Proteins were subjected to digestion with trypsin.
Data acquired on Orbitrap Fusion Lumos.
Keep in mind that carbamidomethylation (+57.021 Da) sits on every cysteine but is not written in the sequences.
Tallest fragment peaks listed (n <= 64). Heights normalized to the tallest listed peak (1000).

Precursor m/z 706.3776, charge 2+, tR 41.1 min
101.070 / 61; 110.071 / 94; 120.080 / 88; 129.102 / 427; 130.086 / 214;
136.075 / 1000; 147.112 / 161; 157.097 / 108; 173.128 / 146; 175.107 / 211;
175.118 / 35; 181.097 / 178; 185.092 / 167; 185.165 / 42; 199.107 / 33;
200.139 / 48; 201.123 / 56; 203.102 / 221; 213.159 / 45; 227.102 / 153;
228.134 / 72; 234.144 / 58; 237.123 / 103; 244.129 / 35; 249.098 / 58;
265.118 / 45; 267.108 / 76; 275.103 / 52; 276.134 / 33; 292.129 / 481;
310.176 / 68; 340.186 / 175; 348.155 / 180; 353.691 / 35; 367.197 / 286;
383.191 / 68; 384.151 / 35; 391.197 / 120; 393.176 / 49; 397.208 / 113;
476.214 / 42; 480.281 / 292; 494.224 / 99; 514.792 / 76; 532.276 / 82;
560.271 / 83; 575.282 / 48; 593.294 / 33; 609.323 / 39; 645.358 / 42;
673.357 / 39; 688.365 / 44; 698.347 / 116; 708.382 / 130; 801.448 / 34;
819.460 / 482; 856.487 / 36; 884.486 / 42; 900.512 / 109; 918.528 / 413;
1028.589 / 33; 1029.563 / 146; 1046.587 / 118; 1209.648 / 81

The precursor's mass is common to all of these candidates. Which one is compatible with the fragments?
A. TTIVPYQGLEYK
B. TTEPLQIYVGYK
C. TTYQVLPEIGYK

Answer: C
For the b and y ions, the match counts are 5 for A, 5 for B and 13 for C.

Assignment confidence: near certain
Matched peaks:
immonium Q: 101.070
y(1)-H2O: 129.102
y(1)-NH3: 130.086
immonium Y: 136.075
y(1): 147.112
a(2): 175.107
b(2)-H2O: 185.092
int VL-CO: 185.165
int PE-CO: 199.107
int QV-CO: 200.139
b(2): 203.102
int VL: 213.159
int PE: 227.102
int QV: 228.134
int TY-CO: 237.123
int TY: 265.118
int YQ: 292.129
y(2): 310.176
int LPE: 340.186
b(3)-H2O: 348.155
y(6)^2+: 353.691
y(3): 367.197
int YQV: 391.197
int TYQ: 393.176
int PEIG: 397.208
b(4)-H2O: 476.214
y(4): 480.281
b(4): 494.224
y(9)-H2O^2+: 514.792
int PEIGY: 560.271
b(5)-H2O: 575.282
b(5): 593.294
y(5): 609.323
b(6)-H2O: 688.365
y(7)-H2O: 801.448
y(7): 819.460
y(8)-H2O: 900.512
y(8): 918.528
y(9)-NH3: 1029.563
y(9): 1046.587
y(10): 1209.648